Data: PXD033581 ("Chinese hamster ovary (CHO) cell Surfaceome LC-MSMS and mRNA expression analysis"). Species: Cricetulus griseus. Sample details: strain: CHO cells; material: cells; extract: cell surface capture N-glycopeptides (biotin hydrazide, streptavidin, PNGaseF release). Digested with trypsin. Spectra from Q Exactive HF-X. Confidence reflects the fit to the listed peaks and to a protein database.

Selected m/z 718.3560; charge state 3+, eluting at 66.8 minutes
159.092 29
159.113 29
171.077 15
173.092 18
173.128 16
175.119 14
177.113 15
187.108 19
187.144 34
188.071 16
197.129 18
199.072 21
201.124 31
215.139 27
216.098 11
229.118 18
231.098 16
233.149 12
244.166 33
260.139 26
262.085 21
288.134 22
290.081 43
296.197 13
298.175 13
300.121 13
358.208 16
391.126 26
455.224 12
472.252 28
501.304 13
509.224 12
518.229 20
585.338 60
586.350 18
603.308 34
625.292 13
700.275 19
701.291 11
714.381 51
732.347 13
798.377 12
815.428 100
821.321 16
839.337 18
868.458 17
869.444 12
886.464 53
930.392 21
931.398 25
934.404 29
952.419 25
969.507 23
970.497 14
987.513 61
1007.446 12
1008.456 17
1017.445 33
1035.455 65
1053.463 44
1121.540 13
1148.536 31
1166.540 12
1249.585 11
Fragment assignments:
- y2, 244.166
- y3, 358.208
- y4, 472.252
- y5, 585.338
- y6, 714.381
- y7, 815.428
- y8, 886.464
- y9, 987.513
- b7, 839.337
- b8, 952.419
- b9, 1053.463
- b10, 1166.540
- y4-NH3, 455.224
- y8-H2O, 868.458
- y8-NH3, 869.444
- y9-H2O, 969.507
- y9-NH3, 970.497
- b2-H2O, 199.072
- b7-H2O, 821.321
- b8-H2O, 934.404
- b9-H2O, 1035.455
- b9-H2O++, 518.229
- b10-H2O, 1148.536
- b11-H2O, 1249.585
- b11-H2O++, 625.292
- internal TA, 173.092
- internal IT-CO, 187.144
- internal IT-H2O, 197.129
- internal N(deam)I-CO, 201.124
- internal IT, 215.139
- internal N(deam)I, 229.118
- internal TE, 231.098
- immonium W, 159.092
Peptide call: ESSPWHN(deam)ITITATEINNPK
ID confidence: probable, 95%
Mass error: +1.2 ppm; Explained intensity: 63%; Bond coverage: 11 of 18; Neutral mass: 2152.046 Da